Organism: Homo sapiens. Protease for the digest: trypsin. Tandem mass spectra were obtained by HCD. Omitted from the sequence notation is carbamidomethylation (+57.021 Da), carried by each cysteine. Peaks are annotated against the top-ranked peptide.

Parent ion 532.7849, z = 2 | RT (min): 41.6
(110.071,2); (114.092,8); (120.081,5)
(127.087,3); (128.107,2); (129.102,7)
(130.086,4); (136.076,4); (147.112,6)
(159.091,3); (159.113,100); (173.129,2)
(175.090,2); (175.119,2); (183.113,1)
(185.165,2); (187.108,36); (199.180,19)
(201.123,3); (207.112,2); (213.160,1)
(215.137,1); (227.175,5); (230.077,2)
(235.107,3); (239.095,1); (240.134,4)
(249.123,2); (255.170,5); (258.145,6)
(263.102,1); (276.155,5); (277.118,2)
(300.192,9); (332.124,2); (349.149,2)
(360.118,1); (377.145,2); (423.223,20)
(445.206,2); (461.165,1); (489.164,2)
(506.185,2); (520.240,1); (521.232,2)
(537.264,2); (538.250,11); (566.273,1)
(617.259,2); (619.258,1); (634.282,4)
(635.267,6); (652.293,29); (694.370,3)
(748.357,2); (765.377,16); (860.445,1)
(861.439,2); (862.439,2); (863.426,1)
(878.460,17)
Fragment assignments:
147.11: y1
276.16: y2
423.22: y3
538.25: y4
652.29: y5
765.38: y6
878.46: y7
187.11: b2
300.19: b3
129.10: y1-H2O
130.09: y1-NH3
258.15: y2-H2O
520.24: y4-H2O
634.28: y5-H2O
635.27: y5-NH3
748.36: y6-NH3
860.45: y7-H2O
861.44: y7-NH3
159.11: a2
185.17: int(VL-CO)
199.18: int(LI-CO)
213.16: int(VL)
227.18: int(LI)
230.08: int(NN[+0.9840])
235.11: int(N[+0.9840]F-CO)
249.12: int(FE-CO)
263.10: int(N[+0.9840]F)
277.12: int(FE)
377.15: int(NN[+0.9840]F)
506.19: int(NN[+0.9840]FE)
120.08: immonium F
Ranking:
- SVLINN[+0.9840]FEK, 85%
- SVLIN[+0.9840]NFEK, 15%
The fragments leave the site open.
Modified residues: deamidation on N6
Elemental formula: C48H77N11O16
Calculated mass: 1063.5550 Da
Share of listed intensity explained: 83%
Source protein: Polyglutamylase complex subunit TTLL1 (TTLL1, O95922)
Species: Homo sapiens
Neutral mass: 1063.555 Da